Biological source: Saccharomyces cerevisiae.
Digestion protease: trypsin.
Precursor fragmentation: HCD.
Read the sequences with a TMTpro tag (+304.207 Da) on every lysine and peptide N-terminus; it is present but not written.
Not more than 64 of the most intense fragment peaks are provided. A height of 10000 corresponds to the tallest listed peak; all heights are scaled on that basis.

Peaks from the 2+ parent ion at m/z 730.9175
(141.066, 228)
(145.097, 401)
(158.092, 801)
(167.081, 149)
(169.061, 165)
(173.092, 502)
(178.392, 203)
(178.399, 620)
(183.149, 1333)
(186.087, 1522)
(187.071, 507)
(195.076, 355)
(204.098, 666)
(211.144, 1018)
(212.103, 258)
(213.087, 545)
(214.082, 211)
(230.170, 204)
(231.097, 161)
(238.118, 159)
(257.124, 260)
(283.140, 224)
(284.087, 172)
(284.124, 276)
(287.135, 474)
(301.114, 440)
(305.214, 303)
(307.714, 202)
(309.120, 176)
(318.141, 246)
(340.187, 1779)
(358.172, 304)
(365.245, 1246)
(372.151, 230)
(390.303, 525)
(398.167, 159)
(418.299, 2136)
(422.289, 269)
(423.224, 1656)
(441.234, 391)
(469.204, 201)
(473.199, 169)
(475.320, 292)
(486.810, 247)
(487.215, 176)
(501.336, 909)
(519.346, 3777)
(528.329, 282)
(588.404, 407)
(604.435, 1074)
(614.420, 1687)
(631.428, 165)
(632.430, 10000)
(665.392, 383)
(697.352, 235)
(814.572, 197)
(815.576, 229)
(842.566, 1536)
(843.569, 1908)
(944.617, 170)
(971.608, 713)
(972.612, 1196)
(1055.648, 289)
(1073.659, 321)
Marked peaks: 204.10 [y2 +AN]; 318.14 [y3 +N]; 418.30 [b1 +I]; 519.35 [b2 +T]; 632.43 [b3 +I]; 842.57 [b5 +PI]; 971.61 [b6 +E]; 186.09 [y2-H2O]; 187.07 [y2-NH3]; 301.11 [y3-NH3]; 372.15 [y4-NH3]; 473.20 [y5-NH3]; 501.34 [b2-H2O]; 614.42 [b3-H2O]; 390.30 [a1]; 604.44 [a3]; 814.57 [a5]; 145.10 [int. TA-CO]; 173.09 [int. TA]; 183.15 [int. IP-CO]; 211.14 [int. IP]; 213.09 [int. ET-H2O]; 231.10 [int. ET]; 257.12 [int. ANA]; 287.14 [int. TAN]; 340.19 [int. PIE]; 358.17 [int. TANA]; 441.23 [int. PIET]; 305.21 [cleaved tag]
Match: ITIPIETANAN [99%]
Mods: only the fixed ones; Calculated monoisotopic mass: 1459.8207 Da; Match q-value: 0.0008; Protein match: Eukaryotic translation initiation factor 4B (TIF3, P34167); Protein positions: 36-46